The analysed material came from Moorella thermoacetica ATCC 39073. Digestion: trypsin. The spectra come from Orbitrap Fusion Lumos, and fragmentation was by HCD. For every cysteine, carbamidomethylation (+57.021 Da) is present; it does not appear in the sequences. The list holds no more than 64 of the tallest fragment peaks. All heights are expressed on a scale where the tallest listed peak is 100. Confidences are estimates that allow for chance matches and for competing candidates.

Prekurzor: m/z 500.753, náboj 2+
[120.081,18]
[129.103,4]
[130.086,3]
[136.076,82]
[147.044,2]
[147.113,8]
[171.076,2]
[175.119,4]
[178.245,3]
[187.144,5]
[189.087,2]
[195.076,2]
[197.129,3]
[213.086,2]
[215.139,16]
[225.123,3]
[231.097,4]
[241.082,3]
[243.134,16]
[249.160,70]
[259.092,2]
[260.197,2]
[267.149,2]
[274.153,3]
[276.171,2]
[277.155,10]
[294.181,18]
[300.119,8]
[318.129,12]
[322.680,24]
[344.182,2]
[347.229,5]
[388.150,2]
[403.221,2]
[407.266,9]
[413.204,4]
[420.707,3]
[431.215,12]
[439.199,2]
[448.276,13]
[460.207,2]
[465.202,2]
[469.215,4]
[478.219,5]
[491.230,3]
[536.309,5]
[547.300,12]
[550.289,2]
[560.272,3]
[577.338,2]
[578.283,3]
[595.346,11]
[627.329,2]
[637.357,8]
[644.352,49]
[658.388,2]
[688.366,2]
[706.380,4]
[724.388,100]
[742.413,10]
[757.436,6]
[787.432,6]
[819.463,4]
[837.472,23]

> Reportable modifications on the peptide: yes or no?
No modification to report.

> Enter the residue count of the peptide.
A total of 8 residues.

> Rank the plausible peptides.
EEFFTSLK, probability 99%

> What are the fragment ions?
y1 = 147.11, y2 = 260.20, y3 = 347.23, y4 = 448.28, y5 = 595.35, y6 = 742.41, b2 = 259.09, y1-H2O = 129.10, y1-NH3 = 130.09, y5-H2O = 577.34, b2-H2O = 241.08, b3-H2O = 388.15, a2 = 231.10, immonium F = 120.08
Looks chimeric with: YLSTELFK (2+, m/z 500.77): b2 = 277.16, y2 = 294.18, y3 = 407.27, y4 = 536.31, y5 = 637.36, y6 = 724.39, y7 = 837.47